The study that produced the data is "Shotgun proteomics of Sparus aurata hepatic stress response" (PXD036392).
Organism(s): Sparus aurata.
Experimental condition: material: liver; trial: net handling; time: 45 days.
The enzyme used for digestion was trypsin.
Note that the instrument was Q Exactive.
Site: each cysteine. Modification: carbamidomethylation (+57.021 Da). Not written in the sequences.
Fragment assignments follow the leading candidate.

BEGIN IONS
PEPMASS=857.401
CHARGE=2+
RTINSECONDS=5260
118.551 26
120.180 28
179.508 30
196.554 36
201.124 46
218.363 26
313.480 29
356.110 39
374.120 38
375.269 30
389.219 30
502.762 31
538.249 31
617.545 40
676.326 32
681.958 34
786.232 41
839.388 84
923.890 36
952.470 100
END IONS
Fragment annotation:
201.124 → y2-NH3+
356.110 → b3-H2O+
374.120 → b3+
389.219 → internal-IQF
676.326 → y6+
839.388 → y7+
952.470 → y8+
Top candidate: EEDIQFLYNENTAK 90%
Modified residues: none; Calculated monoisotopic mass: 1712.7893 Da; Backbone bonds with an ion: 4 of 13; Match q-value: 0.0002; Species: Sparus aurata; Stretches of unproven order: E1-D3, I4-F6, N9-K14